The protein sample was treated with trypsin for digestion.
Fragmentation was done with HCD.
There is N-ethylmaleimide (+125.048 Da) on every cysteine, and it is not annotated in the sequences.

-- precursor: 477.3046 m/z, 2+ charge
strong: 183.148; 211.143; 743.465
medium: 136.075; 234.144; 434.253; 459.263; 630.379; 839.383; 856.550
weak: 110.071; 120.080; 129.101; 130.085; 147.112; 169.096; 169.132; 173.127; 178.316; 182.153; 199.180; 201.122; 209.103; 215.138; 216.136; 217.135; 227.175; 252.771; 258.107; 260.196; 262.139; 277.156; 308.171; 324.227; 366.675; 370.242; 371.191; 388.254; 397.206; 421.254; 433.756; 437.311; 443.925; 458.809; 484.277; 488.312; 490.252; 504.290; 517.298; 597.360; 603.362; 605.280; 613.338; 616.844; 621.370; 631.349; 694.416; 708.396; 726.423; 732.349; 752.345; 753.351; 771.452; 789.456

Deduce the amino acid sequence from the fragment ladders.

Given a precursor m/z of 477.3046 and a charge of 2+, the neutral mass equals 952.595 Da.

y ions in order from the C-terminus, measured from water plus a proton (19.018):
y1 147.112: +128.094 = K
y2 260.196: +113.084 = L/I
y3 388.254: +128.058 = Q
y4 517.298: +129.044 = E
y5 630.379: +113.081 = L/I
y6 743.465: +113.086 = L/I
y7 856.550: +113.085 = L/I
Intact peptide (MH+) less the final y ion: 97.05 = P

b ions in order from the N-terminus, measured from a proton (1.007):
b2 211.143: +210.136 = a gap, perhaps L/I + P
b3 324.227: +113.084 = L/I
b4 437.311: +113.084 = L/I
b6 694.416: +257.105 = a gap, perhaps A + W, or E + Q
Spacing between the final b ion and MH+ minus water: 241.18 = a gap, perhaps K + L/I

The matched peptide reads PILLEQIK and has a calculated mass of 952.596 Da. These steps cannot tell L from I.

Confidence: 99%
Peaks accounted for: 129.101 (y1-H2O) | 130.085 (y1-NH3) | 147.112 (y1) | 183.148 (a2) | 199.180 (int IL-CO) | 211.143 (b2) | 227.175 (int IL) | 258.107 (int EQ) | 260.196 (y2) | 324.227 (b3) | 370.242 (y3-H2O) | 371.191 (int LEQ) | 388.254 (y3) | 437.311 (b4) | 484.277 (int LLEQ) | 517.298 (y4) | 630.379 (y5) | 694.416 (b6) | 743.465 (y6) | 856.550 (y7)